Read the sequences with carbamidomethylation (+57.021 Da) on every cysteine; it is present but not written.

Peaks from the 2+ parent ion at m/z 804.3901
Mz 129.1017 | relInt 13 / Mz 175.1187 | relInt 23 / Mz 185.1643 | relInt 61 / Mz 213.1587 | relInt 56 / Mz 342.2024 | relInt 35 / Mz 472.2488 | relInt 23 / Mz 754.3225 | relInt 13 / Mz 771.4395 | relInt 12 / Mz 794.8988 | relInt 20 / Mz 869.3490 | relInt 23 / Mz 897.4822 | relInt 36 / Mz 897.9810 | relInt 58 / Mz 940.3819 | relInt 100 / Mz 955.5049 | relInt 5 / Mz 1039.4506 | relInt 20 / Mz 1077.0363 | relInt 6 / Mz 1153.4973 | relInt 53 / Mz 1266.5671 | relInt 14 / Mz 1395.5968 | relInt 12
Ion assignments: y_8 at 940.3819 | a_2 at 185.1643 | b_2 at 213.1587 | y_10 at 1153.4973 | b_3 at 342.2024 | y_1 at 175.1187 | y_7 at 869.3490 | y_9 at 1039.4506 | y_11 at 1266.5671 | y_6 at 754.3225
Peptide: LVELNVADSTEMMR, probability 0.99
Elemental formula: C66H114N18O24S2; Share of listed intensity explained: 68%; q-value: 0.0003; From protein: Cyclic diguanosine monophosphate-binding protein (PP_4642, Q88E26); Protein positions: 108-121; Organism: Pseudomonas putida; Neutral mass: 1606.766 Da; Order not shown by the fragments: L1-V2, S9-M13

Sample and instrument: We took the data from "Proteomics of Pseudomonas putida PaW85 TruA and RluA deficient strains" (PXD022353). The sample was taken from Pseudomonas putida KT2440. The enzyme used for digestion was trypsin. Instrument for these spectra: LTQ Orbitrap XL.